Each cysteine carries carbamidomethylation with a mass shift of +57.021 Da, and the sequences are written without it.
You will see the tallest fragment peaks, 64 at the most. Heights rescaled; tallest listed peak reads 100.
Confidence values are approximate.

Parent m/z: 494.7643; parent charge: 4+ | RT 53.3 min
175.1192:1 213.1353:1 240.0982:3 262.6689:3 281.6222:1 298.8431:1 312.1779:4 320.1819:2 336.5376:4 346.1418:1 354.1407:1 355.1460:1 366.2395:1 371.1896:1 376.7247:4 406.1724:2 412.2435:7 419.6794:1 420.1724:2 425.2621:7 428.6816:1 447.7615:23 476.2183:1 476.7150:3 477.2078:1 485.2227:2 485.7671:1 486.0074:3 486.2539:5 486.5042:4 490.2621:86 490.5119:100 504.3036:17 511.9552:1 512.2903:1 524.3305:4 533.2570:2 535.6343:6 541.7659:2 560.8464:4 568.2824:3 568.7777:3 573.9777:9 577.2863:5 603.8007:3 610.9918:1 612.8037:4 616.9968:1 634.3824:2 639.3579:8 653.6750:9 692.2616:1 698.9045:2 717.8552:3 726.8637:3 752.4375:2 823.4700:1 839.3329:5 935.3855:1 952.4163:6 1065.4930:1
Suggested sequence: QQDAHEFLIAALDVLHR
How sure: 99%
Competing matches: none
Calculated monoisotopic mass: 1975.0276 Da
Error: +0.3 ppm
Matched intensity: 92%
Bonds covered: 15 of 16
Measured neutral mass: 1975.028 Da
Order not fixed by the main ion series: none
Matched peaks: {"precursor-NH3++++": 490.51, "precursor-H2O++++": 490.26, "y8++": 447.76, "y9++": 504.30, "y15+++": 573.98, "y5": 639.36, "y3": 425.26, "y7++": 412.24, "y14+++": 535.63, "b8-NH3": 952.42, "b10++": 577.29, "b7-NH3": 839.33, "b11++": 612.80, "y6++": 376.72, "y10++": 560.85, "y4": 524.33, "y9+++": 336.54, "y2": 312.18, "b11-H2O++": 603.80, "y4++": 262.67, "b13-H2O++": 717.86, "b10-NH3++": 568.78, "b10-H2O++": 568.28, "b13++": 726.86, "b8-NH3++": 476.72, "b2-NH3": 240.10, "y5++": 320.18, "y11++": 634.38, "b8++": 485.22, "b9-NH3++": 533.26, "b9++": 541.77, "b7-NH3++": 420.17, "y12++": 698.90, "y6": 752.44, "b5-H2O++": 281.62, "y8+++": 298.84, "y1": 175.12, "b8-H2O++": 476.22, "b6++": 355.15, "b6-NH3": 692.26, "b6-H2O++": 346.14, "y13+++ iso1": 512.29, "b7++": 428.68, "b9-NH3": 1065.49, "b7-H2O++": 419.68, "y13+++": 511.96, "b3-H2O": 354.14, "y3++": 213.14, "int AALD": 371.19}

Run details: Sample details: run type: standard. Fragmentation was done with HCD. Material: synthetic peptides.